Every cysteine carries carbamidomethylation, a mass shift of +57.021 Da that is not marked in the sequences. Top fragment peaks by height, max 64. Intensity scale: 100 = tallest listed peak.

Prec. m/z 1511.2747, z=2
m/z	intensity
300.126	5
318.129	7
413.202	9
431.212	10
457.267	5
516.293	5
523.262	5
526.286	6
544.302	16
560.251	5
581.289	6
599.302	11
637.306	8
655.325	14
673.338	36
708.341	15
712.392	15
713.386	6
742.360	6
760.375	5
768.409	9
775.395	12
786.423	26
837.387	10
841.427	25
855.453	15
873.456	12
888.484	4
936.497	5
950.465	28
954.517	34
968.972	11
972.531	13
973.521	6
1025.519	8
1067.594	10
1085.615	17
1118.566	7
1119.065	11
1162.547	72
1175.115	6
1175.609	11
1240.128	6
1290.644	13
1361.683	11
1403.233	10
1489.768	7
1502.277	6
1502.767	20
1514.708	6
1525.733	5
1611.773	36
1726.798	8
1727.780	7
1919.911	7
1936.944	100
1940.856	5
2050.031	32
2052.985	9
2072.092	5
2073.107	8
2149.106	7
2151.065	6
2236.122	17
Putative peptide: TDTLLEISVLPLDSYAKPDIEANYQGR
Reliability: 99%
Calculated mass: 3020.5342 Da; Intensity explained: 81%; Backbone bonds with an ion: 19 of 26; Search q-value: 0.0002; Protein: Outer membrane protein Slp (slp, P37194); Location: 67-93; Stretches of unproven order: T1-D2, P11-L12, S14-Y15, P18-D19, Y24-R27
Annotation:
300.126	5	?
318.129	7	b3
413.202	9	b4-H2O
431.212	10	b4
457.267	5	internal-TLLE
516.293	5	?
523.262	5	y4
526.286	6	b5-H2O
544.302	16	b5
560.251	5	?
581.289	6	?
599.302	11	?
637.306	8	y5
655.325	14	b6-H2O
673.338	36	b6
708.341	15	y6
712.392	15	?
713.386	6	?
742.360	6	?
760.375	5	?
768.409	9	b7-H2O
775.395	12	?
786.423	26	b7
837.387	10	y7
841.427	25	?
855.453	15	b8-H2O
873.456	12	b8
888.484	4	?
936.497	5	?
950.465	28	y8
954.517	34	b9-H2O
968.972	11	y17^2
972.531	13	b9
973.521	6	?
1025.519	8	y18^2
1067.594	10	b10-H2O
1085.615	17	b10
1118.566	7	y20^2
1119.065	11	y20^2 13C
1162.547	72	y10
1175.115	6	y21^2
1175.609	11	y21^2 13C
1240.128	6	?
1290.644	13	y11
1361.683	11	y12
1403.233	10	y25^2
1489.768	7	?
1502.277	6	p-H2O^2
1502.767	20	p-NH3^2
1514.708	6	?
1525.733	5	?
1611.773	36	y14
1726.798	8	y15
1727.780	7	?
1919.911	7	y17-NH3
1936.944	100	y17
1940.856	5	?
2050.031	32	y18
2052.985	9	?
2072.092	5	b19
2073.107	8	b19 13C
2149.106	7	y19
2151.065	6	?
2236.122	17	y20

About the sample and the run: Sampled organism(s): Escherichia coli. Conditions of this sample: material: cells; extract: insoluble protein aggregates (detergent-washed pellet). The sample was digested using trypsin. Which instrument? Q Exactive HF.